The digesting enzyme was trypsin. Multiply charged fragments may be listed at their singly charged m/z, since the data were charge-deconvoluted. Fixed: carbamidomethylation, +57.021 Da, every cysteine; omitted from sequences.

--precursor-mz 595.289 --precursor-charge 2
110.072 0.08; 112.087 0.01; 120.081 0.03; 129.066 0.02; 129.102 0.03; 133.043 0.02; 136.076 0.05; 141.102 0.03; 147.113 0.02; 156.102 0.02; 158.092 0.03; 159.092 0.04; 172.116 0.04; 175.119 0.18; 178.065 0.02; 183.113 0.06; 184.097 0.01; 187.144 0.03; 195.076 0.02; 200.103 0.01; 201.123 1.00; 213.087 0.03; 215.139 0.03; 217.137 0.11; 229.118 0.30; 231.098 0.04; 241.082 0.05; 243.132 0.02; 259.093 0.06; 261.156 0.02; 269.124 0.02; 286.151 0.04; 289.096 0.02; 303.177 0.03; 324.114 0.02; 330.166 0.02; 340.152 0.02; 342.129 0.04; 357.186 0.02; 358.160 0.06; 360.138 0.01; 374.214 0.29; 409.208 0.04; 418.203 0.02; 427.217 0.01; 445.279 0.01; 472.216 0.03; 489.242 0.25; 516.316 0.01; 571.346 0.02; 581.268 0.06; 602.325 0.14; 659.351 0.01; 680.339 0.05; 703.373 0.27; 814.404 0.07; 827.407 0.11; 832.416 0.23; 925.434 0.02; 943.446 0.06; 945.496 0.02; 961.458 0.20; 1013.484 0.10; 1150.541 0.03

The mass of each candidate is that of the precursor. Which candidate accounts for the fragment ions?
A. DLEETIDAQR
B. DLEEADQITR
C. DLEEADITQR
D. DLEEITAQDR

(A)
Matched b and y ions: 10 for A, 6 for B, 7 for C and 8 for D.

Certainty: firm
Marked peaks:
175.119 y1
303.177 y2
374.214 y3
489.242 y4
602.325 y5
703.373 y6
832.416 y7
961.458 y8
229.118 b2
358.160 b3
158.092 y1-NH3
286.151 y2-NH3
357.186 y3-NH3
472.216 y4-NH3
814.404 y7-H2O
943.446 y8-H2O
340.152 b3-H2O
201.123 a2
330.166 a3
187.144 internal TI-CO
200.103 internal AQ
213.087 internal ET-H2O
215.139 internal TI
231.098 internal ET
241.082 internal EE-H2O
243.132 internal LE
259.093 internal EE
342.129 internal EET-H2O
360.138 internal EET
112.087 immonium R-NH3